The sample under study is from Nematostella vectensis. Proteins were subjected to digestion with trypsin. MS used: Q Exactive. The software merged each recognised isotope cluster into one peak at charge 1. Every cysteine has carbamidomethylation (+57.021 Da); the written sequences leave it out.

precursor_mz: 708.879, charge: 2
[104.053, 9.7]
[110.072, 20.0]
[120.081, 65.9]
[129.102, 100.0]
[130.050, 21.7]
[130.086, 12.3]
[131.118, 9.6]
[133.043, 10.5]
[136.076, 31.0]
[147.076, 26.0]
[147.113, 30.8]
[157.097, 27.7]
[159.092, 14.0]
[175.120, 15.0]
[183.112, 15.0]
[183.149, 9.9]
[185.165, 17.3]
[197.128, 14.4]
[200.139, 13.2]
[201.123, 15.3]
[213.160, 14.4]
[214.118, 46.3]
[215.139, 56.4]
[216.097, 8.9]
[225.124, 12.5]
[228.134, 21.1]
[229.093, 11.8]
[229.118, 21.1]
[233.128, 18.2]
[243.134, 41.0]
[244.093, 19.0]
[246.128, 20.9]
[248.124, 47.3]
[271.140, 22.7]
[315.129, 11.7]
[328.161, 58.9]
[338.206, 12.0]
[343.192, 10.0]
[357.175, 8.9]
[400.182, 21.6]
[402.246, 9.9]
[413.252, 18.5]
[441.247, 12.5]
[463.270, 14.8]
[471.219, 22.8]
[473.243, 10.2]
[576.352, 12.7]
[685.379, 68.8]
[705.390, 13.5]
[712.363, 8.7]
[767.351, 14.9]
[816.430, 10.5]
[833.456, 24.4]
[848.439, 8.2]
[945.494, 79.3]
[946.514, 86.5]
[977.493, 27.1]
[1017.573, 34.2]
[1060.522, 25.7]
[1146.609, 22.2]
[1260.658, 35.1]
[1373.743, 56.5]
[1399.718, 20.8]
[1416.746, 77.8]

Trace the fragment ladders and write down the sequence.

The precursor's neutral mass is 1415.743 Da, given m/z 708.879 and charge 2+.

y ladder (C-terminus first), start = water + proton (19.018):
y1 147.113: +128.095 = K
y(n) 463.270: +316.157 = residues left unassigned
y(n) 576.352: +113.082 = L/I
y(n) 705.390: +129.038 = E
y(n) 833.456: +128.066 = Q
y(n) 1017.573: +184.117 = possibly A + L/I
y(n) 1146.609: +129.036 = E
y(n) 1260.658: +114.049 = N
Delta mass, final y ion to intact peptide (MH+): 156.09 = possibly R, or G + V

b series read N-terminus first; origin at a proton (1.007):
b(n) 157.097: +156.090 = possibly R, or G + V
b(n) 271.140: +114.043 = N
b(n) 400.182: +129.042 = E
b(n) 471.219: +71.037 = A
b(n) 712.363: +241.144 = possibly L/I + Q

From b 471.219, y 833.456 and the neutral mass: 113.08 = L/I

So far the sequence reads {156.090}NEALQEL{316.157}K, with masses in place of the unread parts. Each L may be isoleucine.

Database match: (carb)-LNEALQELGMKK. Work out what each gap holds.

Gap 156.090 -> (carb)-L (156.090)
Gap 316.157 -> GMK (316.157)
Calculated mass 1415.744 Da; observed 1415.743 Da.

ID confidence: probable, 90%
Assigned peaks: {"104.05": "imm. M", "129.10": "a1", "130.09": "y1-NH3", "147.11": "y1", "157.10": "b1", "271.14": "b2", "315.13": "internal-NEA", "400.18": "b3", "463.27": "y4", "471.22": "b4", "576.35": "y5", "705.39": "y6", "712.36": "b6", "816.43": "y7-NH3", "833.46": "y7", "1017.57": "y9", "1146.61": "y10", "1260.66": "y11", "1416.75": "parent"}